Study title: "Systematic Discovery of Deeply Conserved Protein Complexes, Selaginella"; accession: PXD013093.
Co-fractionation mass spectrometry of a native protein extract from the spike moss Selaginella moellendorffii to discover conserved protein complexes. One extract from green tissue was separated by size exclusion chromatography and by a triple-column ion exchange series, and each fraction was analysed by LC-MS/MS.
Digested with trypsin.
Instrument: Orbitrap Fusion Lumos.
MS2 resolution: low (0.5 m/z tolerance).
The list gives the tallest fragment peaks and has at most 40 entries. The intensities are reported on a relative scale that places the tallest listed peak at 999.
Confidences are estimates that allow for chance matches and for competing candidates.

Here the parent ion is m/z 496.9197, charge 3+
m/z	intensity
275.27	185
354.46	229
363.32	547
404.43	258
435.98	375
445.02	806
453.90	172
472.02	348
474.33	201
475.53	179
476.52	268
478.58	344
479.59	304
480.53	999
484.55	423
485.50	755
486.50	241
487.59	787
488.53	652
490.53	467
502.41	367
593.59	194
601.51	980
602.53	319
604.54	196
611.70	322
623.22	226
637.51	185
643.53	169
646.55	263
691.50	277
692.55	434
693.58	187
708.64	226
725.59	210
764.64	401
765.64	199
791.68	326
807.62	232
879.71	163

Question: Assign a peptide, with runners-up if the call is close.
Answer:
- HKDTQDYVGAVAGK (prob. 99%)

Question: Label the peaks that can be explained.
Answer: y7 (601.51), b7^2+ (445.02), b6^2+ or b3-18 (363.32), y8 (764.64), y6 (502.41), y7 isotope (602.53), b6 (725.59), y8 isotope (765.64), y3 (275.27), b12^2+ (643.53), y9 (879.71)

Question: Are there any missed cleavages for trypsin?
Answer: missed=1; after K2.

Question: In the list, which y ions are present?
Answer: y3, y6, y7, y8 and y9.

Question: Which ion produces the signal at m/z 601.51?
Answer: The ion observed at m/z 601.51 is y7. It represents the last 7 residues (VGAVAGK), charge 1+.

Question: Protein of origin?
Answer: Eukaryotic translation initiation factor 3 subunit C (SELMODRAFT_437467, D8QR29), residues 798 to 811 (shared; other genes: 1).